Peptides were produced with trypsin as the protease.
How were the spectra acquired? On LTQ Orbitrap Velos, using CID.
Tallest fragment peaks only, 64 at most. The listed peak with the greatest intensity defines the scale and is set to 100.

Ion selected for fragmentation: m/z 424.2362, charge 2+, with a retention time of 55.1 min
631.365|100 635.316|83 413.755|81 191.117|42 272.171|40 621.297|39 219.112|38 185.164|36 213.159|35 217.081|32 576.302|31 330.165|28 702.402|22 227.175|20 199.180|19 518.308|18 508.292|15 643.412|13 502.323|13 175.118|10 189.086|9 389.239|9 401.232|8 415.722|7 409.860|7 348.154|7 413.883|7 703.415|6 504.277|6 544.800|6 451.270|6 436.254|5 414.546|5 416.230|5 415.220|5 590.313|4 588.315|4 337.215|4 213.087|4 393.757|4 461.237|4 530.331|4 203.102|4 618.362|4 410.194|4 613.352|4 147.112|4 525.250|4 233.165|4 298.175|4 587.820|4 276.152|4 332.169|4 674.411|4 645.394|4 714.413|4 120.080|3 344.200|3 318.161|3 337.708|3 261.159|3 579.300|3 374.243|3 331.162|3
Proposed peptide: LIFSN[Deamidated]PR
Estimated confidence: low
Alternatives: n/a
Precursor neutral mass: 846.458 Da
Assignments:
m/z 120.080: imm F
m/z 175.118: y1
m/z 199.180: a2
m/z 227.175: b2
m/z 272.171: y2
m/z 374.243: b3
m/z 415.722: precursor-NH3++
m/z 576.302: b5
m/z 621.297: y5